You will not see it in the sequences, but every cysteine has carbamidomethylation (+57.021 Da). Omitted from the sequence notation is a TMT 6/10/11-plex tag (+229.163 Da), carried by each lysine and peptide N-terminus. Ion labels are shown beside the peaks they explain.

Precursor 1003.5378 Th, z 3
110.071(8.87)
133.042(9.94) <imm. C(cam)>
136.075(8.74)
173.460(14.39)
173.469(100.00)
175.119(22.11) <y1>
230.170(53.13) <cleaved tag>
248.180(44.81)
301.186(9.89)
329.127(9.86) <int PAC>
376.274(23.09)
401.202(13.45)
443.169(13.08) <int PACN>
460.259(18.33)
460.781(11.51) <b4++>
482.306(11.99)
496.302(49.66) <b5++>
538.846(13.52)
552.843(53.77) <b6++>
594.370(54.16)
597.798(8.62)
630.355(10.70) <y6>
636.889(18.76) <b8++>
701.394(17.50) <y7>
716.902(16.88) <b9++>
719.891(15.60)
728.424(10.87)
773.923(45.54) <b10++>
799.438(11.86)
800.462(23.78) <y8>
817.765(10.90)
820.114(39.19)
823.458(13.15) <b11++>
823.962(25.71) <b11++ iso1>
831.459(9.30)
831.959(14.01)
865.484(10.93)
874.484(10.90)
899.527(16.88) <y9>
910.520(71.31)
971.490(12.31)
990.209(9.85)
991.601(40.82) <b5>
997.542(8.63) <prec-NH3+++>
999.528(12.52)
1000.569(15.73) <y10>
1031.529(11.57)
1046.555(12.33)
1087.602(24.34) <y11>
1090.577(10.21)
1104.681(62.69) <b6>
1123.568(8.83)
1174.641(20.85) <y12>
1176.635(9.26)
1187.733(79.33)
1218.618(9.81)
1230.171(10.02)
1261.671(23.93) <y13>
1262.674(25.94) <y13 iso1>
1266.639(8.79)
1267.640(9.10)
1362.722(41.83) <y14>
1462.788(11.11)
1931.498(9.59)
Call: EKGFAIPACNVTSSSTVVAALEAAR at M+1
Chance of being right: 60%
Alternative assignments: EKGFAIPACN(deam)VTSSSTVVAALEAAR [15%]

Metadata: Biological source: Thermochaetoides thermophila. Sample conditions: strain: CGMCC 3.17990; material: mycelium; medium: CCM medium; time: 3 days growth; temperature: 30, 50 and 55 °C mixed in one TMT set; fraction: 4. Protease: trypsin. Tandem mass spectra were obtained on Q Exactive Plus by means of HCD fragmentation.